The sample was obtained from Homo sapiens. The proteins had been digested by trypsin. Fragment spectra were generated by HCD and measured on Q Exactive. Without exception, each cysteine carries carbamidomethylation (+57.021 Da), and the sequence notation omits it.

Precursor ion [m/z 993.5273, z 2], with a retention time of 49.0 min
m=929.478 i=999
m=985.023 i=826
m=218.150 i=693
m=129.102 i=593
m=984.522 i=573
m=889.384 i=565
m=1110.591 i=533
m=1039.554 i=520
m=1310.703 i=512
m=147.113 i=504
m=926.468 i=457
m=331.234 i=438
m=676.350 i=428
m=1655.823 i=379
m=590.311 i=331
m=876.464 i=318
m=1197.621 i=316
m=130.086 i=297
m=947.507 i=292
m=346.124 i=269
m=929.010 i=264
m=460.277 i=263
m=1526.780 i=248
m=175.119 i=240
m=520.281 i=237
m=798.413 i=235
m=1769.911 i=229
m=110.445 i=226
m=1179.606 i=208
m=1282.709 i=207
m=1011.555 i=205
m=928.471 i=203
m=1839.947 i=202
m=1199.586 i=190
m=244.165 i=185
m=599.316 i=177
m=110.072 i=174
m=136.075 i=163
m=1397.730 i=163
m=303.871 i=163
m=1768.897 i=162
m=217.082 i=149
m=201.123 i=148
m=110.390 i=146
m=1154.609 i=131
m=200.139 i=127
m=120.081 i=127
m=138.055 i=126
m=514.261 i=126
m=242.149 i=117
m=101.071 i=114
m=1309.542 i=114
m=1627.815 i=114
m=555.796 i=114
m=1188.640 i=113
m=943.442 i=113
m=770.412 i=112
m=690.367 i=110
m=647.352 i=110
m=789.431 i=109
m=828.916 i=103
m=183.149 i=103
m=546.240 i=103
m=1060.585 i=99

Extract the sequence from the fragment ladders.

From precursor m/z 993.5273 and charge 2+, the neutral mass comes to 1985.040 Da.

For the y series, read from the C-terminus and start from water plus a proton (19.018):
y1 147.113: +128.095 = K
y2 218.150: +71.037 = A
y3 331.234: +113.084 = L/I
y4 460.277: +129.043 = E
y6 676.350: +216.073 = possibly D + T, or E + S (order not shown)
y7 789.431: +113.081 = L/I
y8 876.464: +87.033 = S
y9 947.507: +71.043 = A
y10 1060.585: +113.078 = L/I
y11 1188.640: +128.055 = Q
From the end of the y ladder to the whole peptide (MH+): 797.41 = an unassigned stretch

Here is the b series, read from the N-terminus and starting from a proton (1.007):
b(n) 514.261: +513.254 = an unassigned stretch
b(n) 798.413: +284.152 = possibly Q + R (order not shown)
b(n) 926.468: +128.055 = Q
b(n) 1039.554: +113.086 = L/I
b(n) 1110.591: +71.037 = A
b(n) 1197.621: +87.030 = S
b(n) 1310.703: +113.082 = L/I
b(n) 1397.730: +87.027 = S
b(n) 1526.780: +129.050 = E
b(n) 1655.823: +129.043 = E
b(n) 1768.897: +113.074 = L/I
b(n) 1839.947: +71.050 = A
Gap from the last b ion to MH+ - H2O: 128.09 = K

Putting the steps together: [gap 513.254][gap 284.152]QLASLSEELAK. This is not a full sequence. Mass does not tell L from I, so L stands for either.

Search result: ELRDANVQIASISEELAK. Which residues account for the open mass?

ELRD weighs 513.255, for the gap of 513.254.
ANV weighs 284.148, for the gap of 284.152.
Total: 1985.043 Da calculated, 1985.040 Da from the precursor.

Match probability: 99%
Assignments: precursor-NH3²⁺ = 985.02, y2 = 218.15, y1-H2O = 129.10, precursor-H2O²⁺ = 984.52, b10 = 1110.59, b9 = 1039.55, b12 = 1310.70, y1 = 147.11, b8 = 926.47, y3 = 331.23, y6 = 676.35, b15 = 1655.82, b11-H2O²⁺ = 590.31, y8 = 876.46, b11 = 1197.62, y1-NH3 = 130.09, y9 = 947.51, int SEE = 346.12, y17²⁺ = 929.01, y4 = 460.28, b14 = 1526.78, b9²⁺ = 520.28, b7 = 798.41, b16 13C = 1769.91, b11-H2O = 1179.61, a12 = 1282.71, a9 = 1011.56, b17 = 1839.95, b11²⁺ = 599.32, b13 = 1397.73, b16 = 1768.90, int SE = 217.08, y2-NH3 = 201.12, y2-H2O = 200.14, b4 = 514.26, int QI = 242.15, imm Q = 101.07, b10²⁺ = 555.80, y11 = 1188.64, a7 = 770.41, b13-H2O²⁺ = 690.37, y7 = 789.43, y10 = 1060.59